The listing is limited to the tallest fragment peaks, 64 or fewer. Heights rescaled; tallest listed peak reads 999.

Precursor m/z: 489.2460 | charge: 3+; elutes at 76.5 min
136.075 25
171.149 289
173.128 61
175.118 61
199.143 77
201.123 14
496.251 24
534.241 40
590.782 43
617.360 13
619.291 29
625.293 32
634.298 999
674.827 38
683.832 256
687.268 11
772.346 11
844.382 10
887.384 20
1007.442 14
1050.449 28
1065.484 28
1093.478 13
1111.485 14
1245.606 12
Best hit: VVSIYSLGESSFR with a sodium ion in place of a proton (+21.982 Da) (unlocalised), 90%
Protein's organism: Nitrososphaera viennensis
Neutral mass: 1464.716 Da
Matched peaks: 175.12: y1, 496.25: y4, 534.24: y9++, 590.78: y10++, 634.30: y11++, 683.83: y12++, 199.14: b2, 687.27: y6-NH3, 887.38: y8-NH3, 1050.45: y9-NH3, 625.29: y11-H2O++, 674.83: y12-H2O++, 171.15: a2, 173.13: int(SI-CO), 201.12: int(SI), 136.08: imm(Y)

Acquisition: The biological source of the sample is Nitrososphaera viennensis EN76. Conditions of this sample: strain: EN76; material: membrane protein complex (ammonia monooxygenase band); treatment: DSSO cross-linking; medium: freshwater medium with ammonium chloride and pyruvate, continuous culture; extract: DDM membrane extract, BN-PAGE band 7. Proteins were cut into peptides with trypsin. MS/MS on Q Exactive HF, fragmentation by HCD.